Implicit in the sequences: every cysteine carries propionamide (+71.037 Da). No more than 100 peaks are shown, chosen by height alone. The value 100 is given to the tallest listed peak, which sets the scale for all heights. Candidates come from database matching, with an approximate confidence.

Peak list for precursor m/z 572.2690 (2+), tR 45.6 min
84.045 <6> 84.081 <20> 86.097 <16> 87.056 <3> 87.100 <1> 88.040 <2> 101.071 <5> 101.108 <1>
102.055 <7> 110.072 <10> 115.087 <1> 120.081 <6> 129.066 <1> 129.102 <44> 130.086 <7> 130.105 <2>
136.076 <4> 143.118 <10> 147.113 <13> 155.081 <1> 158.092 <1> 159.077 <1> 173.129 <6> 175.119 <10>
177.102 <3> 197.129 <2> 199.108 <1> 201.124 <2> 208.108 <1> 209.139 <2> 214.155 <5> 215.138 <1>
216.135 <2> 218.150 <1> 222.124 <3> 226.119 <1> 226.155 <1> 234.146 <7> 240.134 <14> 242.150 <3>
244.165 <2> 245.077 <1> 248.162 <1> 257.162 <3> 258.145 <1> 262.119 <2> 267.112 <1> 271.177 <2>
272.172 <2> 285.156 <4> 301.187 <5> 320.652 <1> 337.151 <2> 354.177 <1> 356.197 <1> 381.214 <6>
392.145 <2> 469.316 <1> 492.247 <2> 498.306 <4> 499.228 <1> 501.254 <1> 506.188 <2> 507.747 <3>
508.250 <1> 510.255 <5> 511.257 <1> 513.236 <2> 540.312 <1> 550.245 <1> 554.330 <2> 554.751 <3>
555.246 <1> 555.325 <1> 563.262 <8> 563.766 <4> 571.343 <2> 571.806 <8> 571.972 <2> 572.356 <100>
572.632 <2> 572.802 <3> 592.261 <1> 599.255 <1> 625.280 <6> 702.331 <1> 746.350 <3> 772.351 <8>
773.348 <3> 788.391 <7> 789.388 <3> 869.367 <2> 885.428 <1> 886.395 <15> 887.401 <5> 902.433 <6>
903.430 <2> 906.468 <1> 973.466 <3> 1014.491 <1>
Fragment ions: 147.113 y1 +K, 234.146 y2 +S, 381.214 y3 +F, 510.255 y4 +E, 625.280 y5 +D, 772.351 y6 +F, 886.395 y7 +N, 1014.491 y8 +K, 507.747 y8^2+, 258.145 b2 +EK, 129.102 y1-H2O, 130.086 y1-NH3, 216.135 y2-H2O, 492.247 y4-H2O, 869.367 y7-NH3, 499.228 y8-NH3^2+, 240.134 b2-H2O, 354.177 b3-H2O, 102.055 a1, 563.262 p-H2O^2+, 392.145 int(FDE), 506.188 int(NFDE), 84.045 imm(E-H2O), 84.081 imm(K-NH3), 87.056 imm(N), 88.040 imm(D), 101.108 imm(K), 120.081 imm(F), 130.105 y1-H2O M+1, 508.250 y8^2+ M+1, 511.257 y4 M+1, 563.766 p-H2O^2+ M+1, 773.348 y6 M+1, 887.401 y7 M+1
First choice: EKNFDEFSK
How sure: 99%
Other candidates: none found
Modified residues: none; Elemental formula: C51H74N12O18; Calculated mass: 1142.5244 Da; Mass error: -0.8 ppm; Explained intensity: 43%; Protein: Mediator of RNA polymerase II transcription subunit 1 (MED1, Q15648); Protein positions: 144-152; Observed mass: 1142.523 Da; Residues the ladder does not order: none

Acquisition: Organism of origin: Homo sapiens. Conditions of this sample: material: anti-Flag immunoprecipitate from whole-cell lysate; extract: Flag affinity pull-down, SDS-PAGE gel bands. Digestion of the proteins employed trypsin. Spectra were recorded on Q Exactive HF using HCD fragmentation.